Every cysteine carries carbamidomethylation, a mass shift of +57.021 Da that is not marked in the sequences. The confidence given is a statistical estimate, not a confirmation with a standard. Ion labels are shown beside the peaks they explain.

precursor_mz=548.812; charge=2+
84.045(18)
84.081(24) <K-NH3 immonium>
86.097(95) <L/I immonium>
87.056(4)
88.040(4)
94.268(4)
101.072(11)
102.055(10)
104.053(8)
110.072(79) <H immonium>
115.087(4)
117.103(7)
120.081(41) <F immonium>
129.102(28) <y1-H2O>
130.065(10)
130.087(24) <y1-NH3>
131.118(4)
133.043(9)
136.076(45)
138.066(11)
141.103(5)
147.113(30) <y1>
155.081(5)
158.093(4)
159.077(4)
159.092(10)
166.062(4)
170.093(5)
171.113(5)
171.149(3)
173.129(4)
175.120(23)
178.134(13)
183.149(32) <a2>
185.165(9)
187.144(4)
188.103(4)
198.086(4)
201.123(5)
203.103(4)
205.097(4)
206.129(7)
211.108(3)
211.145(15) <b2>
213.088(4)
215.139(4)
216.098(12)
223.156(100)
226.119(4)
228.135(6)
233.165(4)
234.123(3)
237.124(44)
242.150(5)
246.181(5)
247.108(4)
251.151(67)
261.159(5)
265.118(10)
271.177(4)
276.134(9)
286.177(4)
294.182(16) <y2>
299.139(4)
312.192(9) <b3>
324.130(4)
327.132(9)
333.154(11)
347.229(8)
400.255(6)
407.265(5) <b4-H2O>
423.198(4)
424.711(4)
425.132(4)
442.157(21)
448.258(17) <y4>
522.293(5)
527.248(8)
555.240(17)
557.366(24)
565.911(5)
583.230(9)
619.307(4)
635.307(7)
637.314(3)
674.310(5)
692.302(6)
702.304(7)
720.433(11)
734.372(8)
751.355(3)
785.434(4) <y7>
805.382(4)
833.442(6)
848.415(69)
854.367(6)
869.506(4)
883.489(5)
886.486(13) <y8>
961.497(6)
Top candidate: PLTLSHPGFK
Posterior probability: 35%
Close rivals: none of these (65%)
Observed mass: 1095.609 Da

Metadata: The runs appear to be proteomic (1 µg total) injections of what may be sand samples, possibly extracted with acetic acid. They fall into two groups (e1 and e2) with three runs each. The digestion used trypsin. The fragmentation method was HCD.